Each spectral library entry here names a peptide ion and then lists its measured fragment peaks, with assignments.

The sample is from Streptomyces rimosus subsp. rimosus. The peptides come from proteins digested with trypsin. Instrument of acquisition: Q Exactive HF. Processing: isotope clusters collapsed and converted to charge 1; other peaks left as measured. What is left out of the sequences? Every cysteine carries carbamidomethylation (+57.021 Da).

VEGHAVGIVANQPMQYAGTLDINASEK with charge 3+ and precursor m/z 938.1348
201.104, 103 PM-CO internal | 201.123, 38 a2 | 213.158, 31 IV internal | 226.118, 40 QP internal | 229.100, 101 PM internal | 243.110, 68 NQ internal | 246.127, 86 | 260.107, 41 MQ internal
264.132, 28 QY-CO internal | 273.133, 39 | 285.155, 52 VAN internal | 292.127, 30 QY internal | 297.118, 33 | 301.130, 79 | 302.181, 27 | 314.146, 58 ANQ internal
325.187, 52 | 357.160, 413 QPM internal | 363.189, 113 y3 | 365.191, 26 GHAV internal | 382.208, 28 b8 2+ | 395.206, 25 a4 | 396.260, 60 | 412.161, 37
413.214, 30 VANQ internal | 423.203, 53 b4 | 434.225, 76 y4 | 440.209, 39 | 456.288, 47 | 466.245, 45 a5 | 486.197, 25 | 492.228, 55
494.236, 220 b5 | 520.225, 80 PMQY internal | 524.288, 52 b11 2+ | 531.243, 26 y5-NH3 | 535.296, 29 | 548.269, 270 y5 | 565.317, 38 | 582.363, 87
591.260, 38 PMQYA internal | 593.305, 293 b6 | 650.326, 204 b7 | 661.353, 251 y6 | 664.344, 65 | 685.353, 26 | 696.352, 73 y13-H2O 2+ | 696.838, 38 y13-NH3 2+
735.415, 126 a8 | 756.384, 28 | 758.370, 96 y7-H2O | 759.369, 153 | 763.410, 601 b8 | 776.379, 331 y7 | 811.389, 25 | 819.392, 49 y15 2+
820.413, 27 | 825.426, 26 | 834.460, 75 | 862.475, 36 b9 | 862.482, 415 | 864.469, 35 | 889.463, 196 y8 | 906.453, 57
930.487, 30 | 933.518, 298 b10 | 948.487, 33 | 961.495, 74 | 973.461, 34 | 990.507, 200 y9 | 1029.518, 129 y10-H2O | 1042.517, 28
1047.538, 1000 | 1064.590, 85 | 1076.541, 72 b21 2+ | 1100.558, 114 y11-H2O | 1102.543, 31 | 1117.526, 33 | 1118.569, 724 y11 | 1141.587, 73
1149.550, 38 | 1158.591, 137 b12-NH3 | 1159.576, 52 | 1175.619, 828 b12 | 1247.614, 28 | 1263.611, 89 y12-H2O | 1271.667, 78 | 1281.638, 606 y12
1347.661, 29 | 1392.665, 205 y13-NH3 | 1394.661, 28 | 1403.712, 49 b14 | 1409.692, 146 y13 | 1540.718, 75 y14 | 1620.762, 41 y15-NH3 | 1637.787, 412 y15
1694.815, 48 | 1747.816, 78 y16-H2O | 1857.899, 52 | 1874.921, 479
P(correct): 99%

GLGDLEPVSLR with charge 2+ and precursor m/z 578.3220
84.045, 43 imm(E-H2O) | 84.082, 55 | 86.097, 1000 imm(L/I) | 101.072, 27 | 102.056, 81 imm(E) | 104.054, 58 | 110.072, 249 | 112.088, 26 imm(R-NH3)
115.087, 35 | 120.081, 139 | 127.087, 155 | 129.103, 75 | 130.065, 30 | 130.086, 25 | 131.082, 30 | 136.076, 196
141.103, 107 | 143.118, 334 a2 | 147.113, 52 | 155.082, 331 | 157.134, 26 | 158.093, 36 y1-NH3 | 159.092, 152 | 169.098, 193
169.134, 66 | 171.113, 151 b2 | 175.119, 238 y1 | 183.114, 24 | 183.150, 39 | 185.092, 25 | 185.129, 67 | 185.165, 31
191.081, 23 | 197.129, 49 | 199.181, 47 | 201.124, 61 | 204.135, 27 | 209.107, 24 | 213.160, 27 | 215.140, 98
217.137, 120 | 226.155, 67 | 228.135, 35 b3 | 229.117, 26 | 232.141, 43 | 235.107, 29 | 240.171, 32 | 243.134, 43
244.166, 44 | 245.132, 34 | 249.123, 22 | 254.150, 79 | 268.166, 70 | 282.143, 28 | 284.198, 52 | 286.139, 78 LGD internal
297.193, 26 | 325.187, 24 | 340.151, 24 | 343.163, 42 b4 | 345.224, 44 | 348.161, 23 | 351.202, 34 | 355.125, 32
360.160, 37 | 375.237, 31 y3 | 383.192, 50 | 403.291, 53 | 414.210, 31 | 450.233, 51 | 458.309, 108 | 479.269, 28
571.358, 469 y5 | 573.338, 122 | 611.323, 32 | 629.328, 21 | 664.372, 29 | 682.358, 84 | 687.427, 32 | 688.356, 28
700.400, 144 y6 | 774.396, 26 | 775.396, 271 | 795.439, 39 | 811.435, 31 | 813.487, 144 y7 | 832.416, 196 | 890.422, 53
903.454, 284 | 910.466, 69 | 911.483, 56 y8-NH3 | 912.499, 131 | 928.513, 65 y8 | 985.532, 211 y9 | 989.483, 31 | 1002.524, 59
1023.527, 31 | 1041.543, 183 | 1060.529, 33 | 1136.618, 42
P(correct): 99%

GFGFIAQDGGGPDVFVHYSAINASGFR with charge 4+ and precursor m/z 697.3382
200.103, 111 AQ internal | 205.098, 358 b2 | 213.088, 144 PD internal | 216.099, 40 ASG internal | 228.135, 68 IN internal | 233.165, 63 | 237.135, 48 VH internal | 244.093, 68 QD internal
262.119, 353 b3 | 270.109, 97 GPD internal | 273.160, 58 | 279.150, 41 | 301.132, 72 HY internal | 307.145, 87 | 312.157, 101 PDV internal | 315.131, 71 AQD internal
318.183, 141 GFI internal | 362.181, 98 y3-NH3 | 364.165, 58 | 375.203, 45 | 379.210, 278 y3 | 381.193, 353 a4 | 384.204, 104 FVH internal | 387.201, 71
389.220, 62 GFIA internal | 409.188, 215 b4 | 420.230, 57 | 452.232, 80 | 459.229, 68 | 466.243, 686 y4 | 477.253, 61 | 480.226, 80
494.279, 201 a5 | 522.273, 122 b5 | 537.280, 469 y5 | 547.264, 63 FVHY internal | 548.282, 53 | 558.289, 57 | 565.315, 83 a6 | 575.299, 45 b6-H2O
593.308, 99 b6 | 593.968, 43 y16 3+ | 616.284, 62 | 617.269, 55 | 625.305, 49 | 634.298, 145 y6-NH3 | 651.323, 939 y6 | 657.409, 70
662.288, 95 | 687.322, 48 | 695.355, 100 PDVFVH internal | 705.338, 48 | 721.364, 45 b7 | 755.366, 90 | 764.406, 169 y7 | 770.491, 73
785.397, 73 | 818.413, 58 y8-NH3 | 835.444, 180 y8 | 841.922, 76 y15 2+ | 842.411, 42 y24 3+ | 858.409, 56 | 866.408, 68 | 882.417, 46
883.410, 46 | 905.451, 95 y9-NH3 | 922.476, 585 y9 | 932.455, 53 | 945.453, 51 | 981.448, 47 | 1007.466, 43 b11 | 1016.486, 88
1029.472, 92 | 1068.517, 117 b21 2+ | 1085.540, 644 y10 | 1144.514, 38 | 1204.586, 72 | 1205.572, 109 y11-NH3 | 1219.540, 38 b13 | 1222.599, 1000 y11
1304.647, 39 y12-NH3 | 1321.667, 302 y12 | 1394.703, 101 | 1415.675, 46 | 1451.708, 68 y13-NH3 | 1468.735, 399 y13 | 1483.662, 52 | 1501.675, 58
1550.781, 51 y14-NH3 | 1567.808, 178 y14 | 1779.887, 271 y16 | 1818.879, 52 | 1836.905, 142 y17 | 1893.931, 146 y18 | 1933.929, 94 y19-NH3 | 1950.951, 345 y19
2048.952, 130 y20-NH3 | 2065.979, 402 y20 | 2177.011, 144 y21-NH3 | 2265.075, 95 y22
P(correct): 99%

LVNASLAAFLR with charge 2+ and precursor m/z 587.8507
84.045, 56 | 84.082, 38 | 86.097, 1000 imm(L/I) | 87.056, 23 imm(N) | 100.113, 19 | 101.072, 74 | 102.056, 70 | 104.054, 42
110.072, 178 | 112.087, 38 imm(R-NH3) | 114.129, 17 | 115.087, 32 AA-CO internal | 120.081, 178 imm(F) | 127.087, 18 | 129.103, 86 | 130.066, 17
130.087, 22 | 136.076, 75 | 141.067, 21 AS-H2O internal | 141.103, 22 | 143.082, 18 AA internal | 143.118, 28 | 145.098, 142 | 147.113, 56
155.082, 31 | 157.098, 18 | 157.134, 30 LA-CO internal | 158.093, 70 y1-NH3 | 159.078, 21 AS internal | 159.093, 37 | 167.082, 18 | 169.098, 21
169.134, 32 | 171.114, 36 | 173.093, 89 | 175.120, 273 y1 | 183.113, 31 SL-H2O internal | 183.150, 93 | 185.130, 56 LA internal | 185.166, 332 a2
186.088, 36 NA internal | 187.073, 21 | 187.145, 71 | 191.087, 33 | 197.129, 34 | 199.181, 42 | 201.087, 25 | 201.124, 39 SL internal
211.145, 41 | 212.104, 57 | 213.088, 43 | 213.160, 188 b2 | 215.140, 46 | 226.120, 39 | 228.135, 95 | 229.121, 28
231.099, 17 | 233.130, 27 | 233.166, 49 | 239.115, 18 | 243.134, 101 | 244.094, 22 | 258.146, 49 | 261.157, 38
272.172, 30 | 288.204, 37 y2 | 312.225, 26 | 319.199, 37 | 326.173, 55 | 327.206, 43 b3 | 339.208, 47 | 341.222, 18
342.217, 60 | 356.221, 35 | 357.219, 79 | 386.207, 22 NASL internal | 397.212, 23 | 457.250, 18 | 506.311, 24 y4 | 531.280, 258
570.343, 64 | 572.357, 32 | 577.348, 64 y5 | 619.370, 72 | 644.362, 79 | 690.435, 50 y6 | 709.409, 26 | 743.431, 24
744.435, 41 | 748.416, 23 | 766.432, 31 | 777.464, 124 y7 | 848.504, 73 y8 | 861.501, 25 | 913.509, 23 | 914.535, 26
945.520, 24 y9-NH3 | 962.545, 242 y9 | 1001.579, 17 | 1177.617, 25
P(correct): 99%